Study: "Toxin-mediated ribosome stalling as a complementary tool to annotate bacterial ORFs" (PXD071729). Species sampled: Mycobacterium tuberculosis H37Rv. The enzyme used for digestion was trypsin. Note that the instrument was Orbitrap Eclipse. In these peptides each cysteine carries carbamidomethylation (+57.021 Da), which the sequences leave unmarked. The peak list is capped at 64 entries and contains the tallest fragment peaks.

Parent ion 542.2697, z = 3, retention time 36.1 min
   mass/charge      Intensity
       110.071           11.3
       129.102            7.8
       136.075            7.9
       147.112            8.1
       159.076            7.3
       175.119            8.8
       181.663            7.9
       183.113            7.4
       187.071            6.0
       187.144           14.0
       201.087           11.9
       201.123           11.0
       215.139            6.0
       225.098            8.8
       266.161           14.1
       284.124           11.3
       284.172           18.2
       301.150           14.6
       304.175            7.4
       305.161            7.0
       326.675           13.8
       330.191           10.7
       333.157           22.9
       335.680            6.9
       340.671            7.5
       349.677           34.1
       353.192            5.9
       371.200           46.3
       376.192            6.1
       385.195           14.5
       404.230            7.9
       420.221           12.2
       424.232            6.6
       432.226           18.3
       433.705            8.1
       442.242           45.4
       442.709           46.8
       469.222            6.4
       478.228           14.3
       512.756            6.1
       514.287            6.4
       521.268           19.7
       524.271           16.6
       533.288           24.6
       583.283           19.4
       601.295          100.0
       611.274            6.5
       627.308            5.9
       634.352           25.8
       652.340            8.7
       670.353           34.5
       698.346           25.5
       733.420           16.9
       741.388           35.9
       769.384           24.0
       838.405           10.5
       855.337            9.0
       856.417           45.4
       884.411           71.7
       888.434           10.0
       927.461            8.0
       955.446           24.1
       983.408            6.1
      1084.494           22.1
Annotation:
y1 +K	147.112
y2 +H	284.172
y3 +S	371.200
y4 +A	442.242
y6 +EV	670.353
y6++	335.680
y7 +A	741.388
y8 +D	856.417
y9 +A	927.461
y10++ +P	512.756
b2 +TL	215.139
b5 +RDD	601.295
b5++	301.150
b6 +P	698.346
b6++	349.677
b7 +A	769.384
b7++	385.195
b8 +D	884.411
b8++	442.709
b9 +A	955.446
b9++	478.228
b10 +E	1084.494
y1-H2O	129.102
y2-H2O	266.161
y3-H2O	353.192
y4-H2O	424.232
y6-H2O	652.340
y6-H2O++	326.675
y8-H2O	838.405
b5-H2O	583.283
b6-H2O++	340.671
b7-H2O++	376.192
b8-H2O++	433.705
b9-H2O++	469.222
a2	187.144
internal-AS	159.076
internal-AD	187.071
internal-AE	201.087
internal-SH	225.098
internal-DPA	284.124
imm H	110.071
Shortlist:
1) TLRDDPADAEVASHK (confidence 99%)
Elemental formula: C67H109N21O26; Share of listed intensity explained: 75%; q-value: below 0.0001; Taxon: Mycobacterium tuberculosis; Observed mass: 1623.787 Da